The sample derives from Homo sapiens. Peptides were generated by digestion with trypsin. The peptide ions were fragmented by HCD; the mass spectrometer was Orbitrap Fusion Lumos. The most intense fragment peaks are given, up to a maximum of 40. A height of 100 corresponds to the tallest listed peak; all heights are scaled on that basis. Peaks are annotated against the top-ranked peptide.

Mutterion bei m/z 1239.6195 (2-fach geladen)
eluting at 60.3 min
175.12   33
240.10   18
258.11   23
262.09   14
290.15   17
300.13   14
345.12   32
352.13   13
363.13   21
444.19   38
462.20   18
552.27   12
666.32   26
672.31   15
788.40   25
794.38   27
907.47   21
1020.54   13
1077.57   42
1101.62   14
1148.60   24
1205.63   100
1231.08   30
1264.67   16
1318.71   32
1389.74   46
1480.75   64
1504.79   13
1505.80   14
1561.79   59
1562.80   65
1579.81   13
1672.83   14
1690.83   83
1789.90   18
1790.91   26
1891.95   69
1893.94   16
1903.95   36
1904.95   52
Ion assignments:
y11+	1205.63
y16+	1690.83
y15+ isotope	1562.80
y15+	1561.79
y18+ isotope	1904.95
y13+	1389.74
y9+	1077.57
b4-H2O+	444.19
y18+	1903.95
y1+	175.12
y12+	1318.71
b3-H2O+	345.12
y6+	794.38
y17+ isotope	1790.91
y5+	666.32
b7+	788.40
y10+	1148.60
y7+	907.47
b3+	363.13
y17+	1789.90
b4+	462.20
y2+	290.15
b6-NH3+	672.31
y16-H2O+	1672.83
y14+ isotope	1505.80
b2+	262.09
y8+	1020.54
y14+	1504.79
y4+	552.27
Peptide: SC(pam)TVLNVEGDALGAGLLQNYVDR
Estimated probability: 75%
Precursor neutral mass: 2477.224 Da